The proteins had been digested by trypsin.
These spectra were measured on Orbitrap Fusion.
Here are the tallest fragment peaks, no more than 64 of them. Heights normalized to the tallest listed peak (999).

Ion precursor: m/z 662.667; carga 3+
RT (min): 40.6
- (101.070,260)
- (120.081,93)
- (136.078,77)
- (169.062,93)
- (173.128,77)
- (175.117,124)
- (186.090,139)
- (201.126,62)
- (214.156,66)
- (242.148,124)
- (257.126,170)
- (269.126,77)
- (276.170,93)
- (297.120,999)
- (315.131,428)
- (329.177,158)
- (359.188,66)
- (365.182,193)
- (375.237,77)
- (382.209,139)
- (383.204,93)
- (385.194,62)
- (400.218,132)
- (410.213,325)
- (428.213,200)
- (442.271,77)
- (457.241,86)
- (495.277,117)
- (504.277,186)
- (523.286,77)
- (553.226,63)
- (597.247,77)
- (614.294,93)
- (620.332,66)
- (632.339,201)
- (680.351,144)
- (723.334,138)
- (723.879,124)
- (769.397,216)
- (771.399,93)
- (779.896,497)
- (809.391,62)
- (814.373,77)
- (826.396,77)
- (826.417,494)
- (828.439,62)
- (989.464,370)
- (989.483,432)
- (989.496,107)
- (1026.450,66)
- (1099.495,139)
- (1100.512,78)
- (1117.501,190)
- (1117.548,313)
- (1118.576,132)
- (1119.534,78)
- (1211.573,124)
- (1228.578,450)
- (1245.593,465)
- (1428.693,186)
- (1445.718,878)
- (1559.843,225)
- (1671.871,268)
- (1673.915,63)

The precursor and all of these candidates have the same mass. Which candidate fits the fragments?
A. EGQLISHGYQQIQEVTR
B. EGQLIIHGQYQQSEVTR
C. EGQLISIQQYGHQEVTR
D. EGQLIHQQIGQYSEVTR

Option C. Count of matched b and y ions: 11 for A, 9 for B, 16 for C and 9 for D.

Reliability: almost certain
Peak labels: 175.117 -> y1; 276.170 -> y2; 375.237 -> y3; 504.277 -> y4; 632.339 -> y5; 769.397 -> y6; 385.194 -> y6++; 826.417 -> y7; 989.483 -> y8; 1117.548 -> y9; 1245.593 -> y10; 1445.718 -> y12; 779.896 -> y13++; 1671.871 -> y14; 315.131 -> b3; 428.213 -> b4; 809.391 -> y7-NH3; 1100.512 -> y9-NH3; 1228.578 -> y10-NH3; 614.294 -> y10-H2O++; 1428.693 -> y12-NH3; 771.399 -> y13-NH3++; 169.062 -> b2-H2O; 297.120 -> b3-H2O; 523.286 -> b5-H2O; 400.218 -> a4; 186.090 -> int GQ; 214.156 -> int QL-CO; 242.148 -> int QL; 257.126 -> int QQ; 457.241 -> int SIQQ; 101.070 -> immonium Q; 136.078 -> immonium Y